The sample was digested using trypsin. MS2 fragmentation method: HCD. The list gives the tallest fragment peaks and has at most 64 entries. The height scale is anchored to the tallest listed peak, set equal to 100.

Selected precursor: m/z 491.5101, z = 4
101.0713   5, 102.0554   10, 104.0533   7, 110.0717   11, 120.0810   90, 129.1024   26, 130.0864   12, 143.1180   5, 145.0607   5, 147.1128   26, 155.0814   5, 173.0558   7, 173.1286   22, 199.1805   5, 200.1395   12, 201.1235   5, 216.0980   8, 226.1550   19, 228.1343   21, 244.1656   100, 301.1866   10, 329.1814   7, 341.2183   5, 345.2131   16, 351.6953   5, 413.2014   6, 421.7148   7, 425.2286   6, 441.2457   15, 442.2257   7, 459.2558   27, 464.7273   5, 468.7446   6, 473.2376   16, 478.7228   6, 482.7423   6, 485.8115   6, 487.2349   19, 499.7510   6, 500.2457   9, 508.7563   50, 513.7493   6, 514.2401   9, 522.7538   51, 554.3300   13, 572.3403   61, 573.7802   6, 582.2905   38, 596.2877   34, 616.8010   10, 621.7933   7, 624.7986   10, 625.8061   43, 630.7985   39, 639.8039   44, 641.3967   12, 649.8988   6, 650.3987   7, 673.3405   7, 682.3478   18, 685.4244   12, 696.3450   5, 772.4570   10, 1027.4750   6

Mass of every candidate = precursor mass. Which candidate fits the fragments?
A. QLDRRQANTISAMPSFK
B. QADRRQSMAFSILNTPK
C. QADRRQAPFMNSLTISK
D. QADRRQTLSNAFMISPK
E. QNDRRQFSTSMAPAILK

Best fit: B

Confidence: firm
Marked peaks:
101.0713 a(1)
104.0533 M immonium
120.0810 F immonium
129.1024 y(1)-18
130.0864 y(1)-17
147.1128 y(1)
173.1286 internal-SI-28
200.1395 internal-LN-28
201.1235 internal-SI
216.0980 internal-QS
226.1550 y(2)-18
228.1343 internal-LN
244.1656 y(2)
329.1814 internal-LNT
341.2183 internal-ILN
345.2131 y(3)
413.2014 b(7)-17^2+
421.7148 b(7)^2+
441.2457 y(4)-18
442.2257 y(4)-17
459.2558 y(4)
478.7228 b(8)-17^2+
487.2349 b(8)^2+
513.7493 b(9)-18^2+
514.2401 b(9)-17^2+
522.7538 b(9)^2+
554.3300 y(5)-18
572.3403 y(5)
596.2877 b(10)^2+
630.7985 b(11)-18^2+
639.8039 b(11)^2+
685.4244 y(6)
696.3450 b(12)^2+
772.4570 y(7)
1027.4750 b(9)-17